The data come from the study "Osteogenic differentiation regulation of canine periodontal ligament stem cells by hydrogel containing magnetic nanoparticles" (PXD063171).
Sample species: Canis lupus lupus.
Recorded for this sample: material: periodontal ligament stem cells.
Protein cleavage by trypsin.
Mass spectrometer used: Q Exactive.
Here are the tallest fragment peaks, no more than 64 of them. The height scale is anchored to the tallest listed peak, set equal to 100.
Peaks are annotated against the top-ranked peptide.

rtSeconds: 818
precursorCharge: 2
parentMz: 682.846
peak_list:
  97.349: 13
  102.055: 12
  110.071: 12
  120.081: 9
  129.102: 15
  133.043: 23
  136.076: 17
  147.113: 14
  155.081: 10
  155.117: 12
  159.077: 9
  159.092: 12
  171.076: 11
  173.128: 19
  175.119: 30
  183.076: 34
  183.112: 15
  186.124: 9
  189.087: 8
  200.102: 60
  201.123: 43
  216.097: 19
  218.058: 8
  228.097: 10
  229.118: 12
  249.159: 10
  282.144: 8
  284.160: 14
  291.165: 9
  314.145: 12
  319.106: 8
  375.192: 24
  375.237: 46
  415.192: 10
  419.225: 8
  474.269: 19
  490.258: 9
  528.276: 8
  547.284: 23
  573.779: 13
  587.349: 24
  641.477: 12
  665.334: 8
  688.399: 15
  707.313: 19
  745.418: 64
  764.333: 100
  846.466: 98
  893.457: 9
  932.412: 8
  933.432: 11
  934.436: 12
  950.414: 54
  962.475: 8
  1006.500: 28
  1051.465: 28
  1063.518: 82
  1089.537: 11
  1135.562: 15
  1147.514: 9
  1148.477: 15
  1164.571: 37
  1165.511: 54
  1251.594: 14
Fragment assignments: {"175.12": "y1+", "375.19": "y3+", "474.27": "y4+", "587.35": "y5+", "688.40": "y6+", "745.42": "y7+", "846.47": "y8+", "1006.50": "y9+", "1063.52": "y10+", "1164.57": "y11+", "1251.59": "y12+", "201.12": "b2+", "573.78": "y11-H2O++", "183.11": "b2-H2O+", "284.16": "b3-H2O+", "173.13": "a2+", "319.11": "internal TGC(+57.02)", "102.06": "E immonium", "133.04": "C(cam) immonium"}
Suggested sequence: LSTGC(+57.02)TGTLVAER
Confidence: secure
Lower-ranked matches: none close
Mods: carbamidomethylation on C5 | Matched intensity: 42% | Bonds covered: 11 of 12 | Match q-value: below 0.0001